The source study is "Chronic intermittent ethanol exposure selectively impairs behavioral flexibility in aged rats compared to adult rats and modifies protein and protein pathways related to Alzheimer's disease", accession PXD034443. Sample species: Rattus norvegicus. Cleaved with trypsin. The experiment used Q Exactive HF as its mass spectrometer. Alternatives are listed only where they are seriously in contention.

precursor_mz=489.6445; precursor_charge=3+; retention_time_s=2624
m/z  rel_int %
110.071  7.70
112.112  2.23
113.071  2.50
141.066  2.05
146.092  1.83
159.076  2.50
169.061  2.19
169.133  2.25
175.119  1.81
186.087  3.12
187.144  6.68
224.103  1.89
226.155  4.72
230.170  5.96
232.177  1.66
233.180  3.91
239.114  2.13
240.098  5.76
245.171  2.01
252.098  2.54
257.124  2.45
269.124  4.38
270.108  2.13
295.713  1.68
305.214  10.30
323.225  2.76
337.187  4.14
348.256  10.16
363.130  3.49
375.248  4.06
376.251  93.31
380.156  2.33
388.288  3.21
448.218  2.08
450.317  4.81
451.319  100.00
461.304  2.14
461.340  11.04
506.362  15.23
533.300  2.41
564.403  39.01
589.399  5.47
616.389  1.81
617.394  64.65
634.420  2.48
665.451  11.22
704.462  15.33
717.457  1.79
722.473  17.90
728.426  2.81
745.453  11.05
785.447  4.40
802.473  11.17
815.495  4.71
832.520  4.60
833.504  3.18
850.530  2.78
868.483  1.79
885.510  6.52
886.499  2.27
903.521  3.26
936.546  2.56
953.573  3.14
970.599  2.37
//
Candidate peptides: {"(tmtpro)-AIQQGTIK(tmtpro)": 0.99}
PTMs: a TMTpro tag on the N-terminus and a TMTpro tag on K8 | Molecular formula: C53[13C]14H117N13[15N]4O18 | Share of listed intensity explained: 77% | Bonds covered: 6 of 7 | Source protein: Retinoid-inducible serine carboxypeptidase (Scpep1, Q920A6) | Position in protein: 183-190 | Measured neutral mass: 1465.912 Da
Labelled peaks: y1 (451.319), b1 (376.251), b3 (617.394), y2 (564.403), y4 (722.473), y4-H2O (704.462), y3 (665.451), b5 (802.473), b4 (745.453), a2 (461.340), tag ion (305.214), a1 (348.256), b6-H2O (885.510), a3 (589.399), y5-H2O (832.520), b5-NH3 (785.447), b6 (903.521), y5-NH3 (833.504), int QG (186.087), b4-NH3 (728.426), y5 (850.530), int GT (159.076), int QQ (257.124), b6-NH3 (886.499), int GT-H2O (141.066), a4 (717.457)